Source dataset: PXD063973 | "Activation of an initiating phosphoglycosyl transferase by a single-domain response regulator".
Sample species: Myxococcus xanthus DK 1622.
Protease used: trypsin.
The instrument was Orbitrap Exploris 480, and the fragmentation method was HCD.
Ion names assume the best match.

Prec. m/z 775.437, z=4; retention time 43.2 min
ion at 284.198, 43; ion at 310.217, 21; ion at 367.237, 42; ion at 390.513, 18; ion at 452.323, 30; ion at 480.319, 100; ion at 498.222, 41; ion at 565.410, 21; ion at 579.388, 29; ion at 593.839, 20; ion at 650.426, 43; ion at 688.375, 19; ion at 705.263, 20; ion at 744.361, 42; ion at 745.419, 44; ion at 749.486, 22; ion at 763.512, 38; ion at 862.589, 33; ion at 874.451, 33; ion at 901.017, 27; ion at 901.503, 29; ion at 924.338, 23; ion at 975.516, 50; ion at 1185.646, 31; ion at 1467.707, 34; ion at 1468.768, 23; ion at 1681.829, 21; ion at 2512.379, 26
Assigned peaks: 745.419: y7, 874.451: y8 +E, 975.516: y9 +T, 1185.646: y11 +PL, 901.503: y26+++, 284.198: b3 +VAL, 901.017: b18++
Shortlist:
1. VALLQGLDASVVHQLAANLPLTEGAETLVR	60%